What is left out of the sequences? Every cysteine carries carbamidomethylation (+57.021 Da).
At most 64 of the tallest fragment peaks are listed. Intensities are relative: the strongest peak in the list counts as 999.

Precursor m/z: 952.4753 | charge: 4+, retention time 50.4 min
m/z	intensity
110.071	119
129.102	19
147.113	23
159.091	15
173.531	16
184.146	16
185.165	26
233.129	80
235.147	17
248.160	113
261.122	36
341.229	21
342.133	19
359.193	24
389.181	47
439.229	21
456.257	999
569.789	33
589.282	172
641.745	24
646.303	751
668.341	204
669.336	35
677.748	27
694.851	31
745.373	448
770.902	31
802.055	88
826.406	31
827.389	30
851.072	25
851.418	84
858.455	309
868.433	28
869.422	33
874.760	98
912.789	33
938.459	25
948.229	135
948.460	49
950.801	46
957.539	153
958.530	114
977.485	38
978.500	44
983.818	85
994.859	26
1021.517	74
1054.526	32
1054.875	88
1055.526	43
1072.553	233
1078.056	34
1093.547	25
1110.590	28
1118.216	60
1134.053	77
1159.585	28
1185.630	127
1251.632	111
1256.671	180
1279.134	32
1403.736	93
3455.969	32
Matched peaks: 147.113 [y1 +K] | 248.160 [y2 +T] | 589.282 [y5 +PDE] | 646.303 [y6 +G] | 745.373 [y7 +V] | 858.455 [y8 +I] | 957.539 [y9 +V] | 1072.553 [y10 +D] | 1185.630 [y11 +L] | 1256.671 [y12 +A] | 1403.736 [y13 +F] | 770.902 [y14(2+) +H] | 1078.056 [y20(2+)] | 1159.585 [y21(2+) +Y] | 341.229 [b3 +RAL] | 456.257 [b4 +D] | 668.341 [b6 +PD] | 826.406 [b8 +TG] | 1251.632 [b12] | 694.851 [b13(2+) +H] | 977.485 [b18(2+)] | 1134.053 [b21(2+) +PSE] | 802.055 [b22(3+) +H] | 851.072 [b23(3+) +F] | 874.760 [b24(3+) +A] | 950.801 [b26(3+) +LD] | 983.818 [b27(3+) +V] | 1021.517 [b28(3+) +I] | 1054.526 [b29(3+) +V] | 129.102 [y1-H2O] | 359.193 [y3-H2O] | 1055.526 [y10-NH3] | 439.229 [b4-NH3] | 868.433 [b16-H2O(2+)] | 948.229 [precursor-NH3(4+)] | 342.133 [int(PDE)] | 110.071 [Imm-H]
Candidate sequences:
* RALDPDTGPNTLHTYTLSPSEHFALDVIVGPDETK: 0.99
Mods: none
Elemental formula: C168H260N44O57
Theoretical neutral mass: 3805.8799 Da
Share of listed intensity explained: 82%
Source protein: Protocadherin-12 (PCDH12, Q9NPG4)
Position in protein: 158-192
Taxon: Homo sapiens

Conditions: The sample under study is from Homo sapiens. Fragmented by HCD.